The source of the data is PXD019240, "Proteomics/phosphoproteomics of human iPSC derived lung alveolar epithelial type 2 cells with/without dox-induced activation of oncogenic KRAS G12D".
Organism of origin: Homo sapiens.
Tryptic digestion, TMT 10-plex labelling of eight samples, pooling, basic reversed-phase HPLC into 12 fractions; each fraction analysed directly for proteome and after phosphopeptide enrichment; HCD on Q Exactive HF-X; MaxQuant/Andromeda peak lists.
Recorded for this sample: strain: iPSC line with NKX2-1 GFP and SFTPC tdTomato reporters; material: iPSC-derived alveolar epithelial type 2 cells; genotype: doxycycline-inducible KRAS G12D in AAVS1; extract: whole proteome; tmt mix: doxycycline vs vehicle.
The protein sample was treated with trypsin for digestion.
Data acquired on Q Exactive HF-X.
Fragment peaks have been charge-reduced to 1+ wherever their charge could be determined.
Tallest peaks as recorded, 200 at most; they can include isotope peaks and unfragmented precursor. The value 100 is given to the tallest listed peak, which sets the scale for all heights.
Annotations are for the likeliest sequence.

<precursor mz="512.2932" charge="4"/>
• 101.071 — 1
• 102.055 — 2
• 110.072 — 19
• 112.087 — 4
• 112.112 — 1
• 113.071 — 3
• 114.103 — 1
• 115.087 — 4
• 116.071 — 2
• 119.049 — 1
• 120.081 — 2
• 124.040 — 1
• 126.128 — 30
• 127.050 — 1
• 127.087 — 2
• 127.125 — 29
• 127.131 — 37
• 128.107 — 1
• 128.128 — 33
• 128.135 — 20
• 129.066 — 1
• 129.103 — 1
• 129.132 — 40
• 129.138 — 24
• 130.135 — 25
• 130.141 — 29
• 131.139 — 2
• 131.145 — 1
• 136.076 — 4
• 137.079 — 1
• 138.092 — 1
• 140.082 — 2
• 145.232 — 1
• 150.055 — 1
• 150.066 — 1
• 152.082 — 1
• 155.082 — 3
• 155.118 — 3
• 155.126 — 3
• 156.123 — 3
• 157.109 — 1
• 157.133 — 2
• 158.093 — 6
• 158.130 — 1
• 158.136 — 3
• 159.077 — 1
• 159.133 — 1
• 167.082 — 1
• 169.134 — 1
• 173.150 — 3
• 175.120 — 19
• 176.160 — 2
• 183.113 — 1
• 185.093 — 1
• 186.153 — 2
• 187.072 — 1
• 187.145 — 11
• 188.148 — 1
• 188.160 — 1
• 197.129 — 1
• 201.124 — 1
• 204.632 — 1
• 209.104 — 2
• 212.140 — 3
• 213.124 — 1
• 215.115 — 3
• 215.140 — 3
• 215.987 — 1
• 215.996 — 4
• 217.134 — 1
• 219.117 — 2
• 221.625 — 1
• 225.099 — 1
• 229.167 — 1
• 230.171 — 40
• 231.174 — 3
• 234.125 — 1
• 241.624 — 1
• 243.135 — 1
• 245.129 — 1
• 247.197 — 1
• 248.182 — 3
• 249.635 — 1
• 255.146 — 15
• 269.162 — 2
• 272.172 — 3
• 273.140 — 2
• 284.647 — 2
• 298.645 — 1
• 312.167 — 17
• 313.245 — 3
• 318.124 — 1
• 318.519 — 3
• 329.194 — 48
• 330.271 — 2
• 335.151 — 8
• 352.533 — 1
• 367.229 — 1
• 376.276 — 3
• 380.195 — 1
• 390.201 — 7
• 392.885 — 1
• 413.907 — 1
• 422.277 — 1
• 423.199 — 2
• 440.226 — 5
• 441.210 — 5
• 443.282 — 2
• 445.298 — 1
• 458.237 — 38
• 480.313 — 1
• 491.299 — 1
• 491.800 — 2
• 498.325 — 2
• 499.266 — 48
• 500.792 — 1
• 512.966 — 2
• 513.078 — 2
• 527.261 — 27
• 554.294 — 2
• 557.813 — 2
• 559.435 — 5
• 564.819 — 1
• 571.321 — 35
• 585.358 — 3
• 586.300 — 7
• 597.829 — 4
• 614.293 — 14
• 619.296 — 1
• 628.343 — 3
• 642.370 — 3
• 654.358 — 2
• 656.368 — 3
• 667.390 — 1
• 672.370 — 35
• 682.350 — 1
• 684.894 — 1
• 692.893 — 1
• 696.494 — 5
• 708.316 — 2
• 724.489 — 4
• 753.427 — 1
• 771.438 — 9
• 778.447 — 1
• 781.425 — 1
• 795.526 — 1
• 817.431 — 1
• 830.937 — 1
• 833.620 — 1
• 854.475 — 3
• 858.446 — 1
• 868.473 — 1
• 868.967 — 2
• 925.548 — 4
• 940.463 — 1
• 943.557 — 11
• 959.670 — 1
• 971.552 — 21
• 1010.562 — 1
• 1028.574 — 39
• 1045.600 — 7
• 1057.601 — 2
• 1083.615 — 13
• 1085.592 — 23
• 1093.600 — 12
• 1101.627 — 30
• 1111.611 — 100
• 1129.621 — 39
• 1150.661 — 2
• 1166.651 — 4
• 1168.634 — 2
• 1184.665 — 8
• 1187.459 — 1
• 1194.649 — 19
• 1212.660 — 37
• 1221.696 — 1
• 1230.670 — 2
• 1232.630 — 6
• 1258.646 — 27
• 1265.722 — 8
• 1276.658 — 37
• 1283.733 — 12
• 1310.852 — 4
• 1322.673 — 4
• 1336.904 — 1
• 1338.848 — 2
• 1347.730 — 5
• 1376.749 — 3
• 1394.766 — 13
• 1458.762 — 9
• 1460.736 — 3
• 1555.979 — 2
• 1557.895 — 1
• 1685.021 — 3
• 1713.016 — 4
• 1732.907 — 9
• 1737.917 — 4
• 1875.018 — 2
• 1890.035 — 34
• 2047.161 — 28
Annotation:
| m/z | ion |
|---|---|
| 102.055 | Imm-E |
| 110.072 | Imm-H |
| 112.087 | Imm-R-NH3 |
| 120.081 | Imm-F |
| 126.128 | reporter |
| 127.125 | reporter |
| 127.131 | reporter |
| 128.128 | reporter |
| 128.135 | reporter |
| 129.132 | reporter |
| 129.138 | reporter |
| 130.135 | reporter |
| 130.141 | reporter |
| 131.139 | reporter |
| 131.145 | reporter |
| 157.109 | y1-H2O |
| 158.093 | y1-NH3 |
| 175.120 | y1 |
| 230.171 | cleaved tag |
| 231.174 | cleaved tag isotope |
| 318.124 | y2-NH3 |
| 335.151 | y2 |
| 491.299 | b5++ |
| 559.435 | a1 |
| 696.494 | a2 |
| 708.316 | y5 |
| 724.489 | b2 |
| 795.526 | b3 |
| 1310.852 | a6 |
| 1322.673 | y9 |
| 1338.848 | b6 |
Best match: [TMT6plex]-K[TMT6plex]HAGEK[TMT6plex]PFEC[Carbamidomethyl]R [0.90]
Molecular formula: C82[13C]12H151N22[15N]3O23S | Calculated monoisotopic mass: 2045.1449 Da | Error: -0.6 ppm | Protein's organism: Homo sapiens